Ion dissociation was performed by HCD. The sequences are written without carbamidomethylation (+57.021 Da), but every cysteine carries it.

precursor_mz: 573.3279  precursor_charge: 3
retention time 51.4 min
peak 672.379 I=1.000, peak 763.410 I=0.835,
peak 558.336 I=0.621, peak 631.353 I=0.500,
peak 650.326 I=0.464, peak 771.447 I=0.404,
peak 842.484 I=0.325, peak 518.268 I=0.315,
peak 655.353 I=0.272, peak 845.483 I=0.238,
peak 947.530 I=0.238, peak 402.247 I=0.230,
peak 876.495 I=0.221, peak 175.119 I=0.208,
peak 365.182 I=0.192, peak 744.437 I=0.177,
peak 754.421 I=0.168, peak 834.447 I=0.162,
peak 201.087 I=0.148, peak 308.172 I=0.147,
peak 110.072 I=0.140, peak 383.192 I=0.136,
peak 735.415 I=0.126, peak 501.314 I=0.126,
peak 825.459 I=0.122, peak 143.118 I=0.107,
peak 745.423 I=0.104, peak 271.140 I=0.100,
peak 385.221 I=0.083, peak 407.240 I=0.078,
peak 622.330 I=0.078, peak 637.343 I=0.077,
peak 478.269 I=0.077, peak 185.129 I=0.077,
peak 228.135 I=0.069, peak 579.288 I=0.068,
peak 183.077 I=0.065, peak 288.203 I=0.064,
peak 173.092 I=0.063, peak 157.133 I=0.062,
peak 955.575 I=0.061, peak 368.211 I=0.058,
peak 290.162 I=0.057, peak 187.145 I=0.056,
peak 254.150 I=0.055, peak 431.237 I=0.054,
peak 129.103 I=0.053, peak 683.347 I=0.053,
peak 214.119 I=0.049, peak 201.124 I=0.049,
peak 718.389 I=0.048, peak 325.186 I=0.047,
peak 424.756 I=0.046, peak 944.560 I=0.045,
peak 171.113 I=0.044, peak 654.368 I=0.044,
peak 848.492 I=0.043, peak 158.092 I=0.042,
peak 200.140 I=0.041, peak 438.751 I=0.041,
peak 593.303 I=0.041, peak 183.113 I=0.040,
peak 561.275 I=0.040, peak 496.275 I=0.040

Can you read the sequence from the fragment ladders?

Precursor: m/z 573.3279; charge: 3+; neutral mass: 1716.962 Da.

The y series goes from the C-terminus, and its starting value is water plus a proton (19.018):
y1 175.119: +156.101 = R
y2 288.203: +113.084 = L/I
y3 402.247: +114.044 = N
y4 501.314: +99.067 = V
y5 558.336: +57.022 = G
y6 672.379: +114.043 = N
y7 771.447: +99.068 = V
y8 842.484: +71.037 = A
y9 955.575: +113.091 = L/I
Delta (MH+ - last y): 762.39 = a stretch that the mass alone does not identify

b ladder (N-terminus first), start = proton (1.007):
b2 171.113: +170.106 = a gap (could be A + V, or G + L/I, in either order)
b3 308.172: +137.059 = H
b4 407.240: +99.068 = V
b6 579.288: +172.048 = a gap (could be D + G, in either order)
b7 650.326: +71.038 = A
b8 763.410: +113.084 = L/I
b9 876.495: +113.085 = L/I
b10 947.530: +71.035 = A

These singly charged ions give only part of the sequence: <170.106>HV<172.048>ALLAVNGVNLR. Each L may be isoleucine.

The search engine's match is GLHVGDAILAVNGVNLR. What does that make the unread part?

170.106 = GL (calculated 170.106)
172.048 = GD (calculated 172.048)
Calculated mass 1716.964 Da; observed 1716.962 Da.

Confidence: firm
Assigned peaks: imm H at 110.07 | a2 at 143.12 | int AI-CO at 157.13 | y1-NH3 at 158.09 | b2 at 171.11 | y1 at 175.12 | int AI at 185.13 | int NL-CO at 200.14 | int VN at 214.12 | int NL at 228.14 | int VNG at 271.14 | y2 at 288.20 | b3-H2O at 290.16 | b3 at 308.17 | y3-NH3 at 385.22 | y3 at 402.25 | b4 at 407.24 | b9^2 at 438.75 | y4 at 501.31 | y5 at 558.34 | b6-H2O at 561.28 | b6 at 579.29 | a7 at 622.33 | b7 at 650.33 | y6-NH3 at 655.35 | y6 at 672.38 | a8 at 735.42 | y7-NH3 at 754.42 | b8 at 763.41 | y7 at 771.45 | y8-NH3 at 825.46 | y8 at 842.48 | b9 at 876.50 | b10 at 947.53 | y9 at 955.58
Likely interfering peptide: EAVTILSQQR (2+), giving b2 at 201.09 | y3 at 431.24 | y4 at 518.27 | y5 at 631.35 | y6 at 744.44 | y7 at 845.48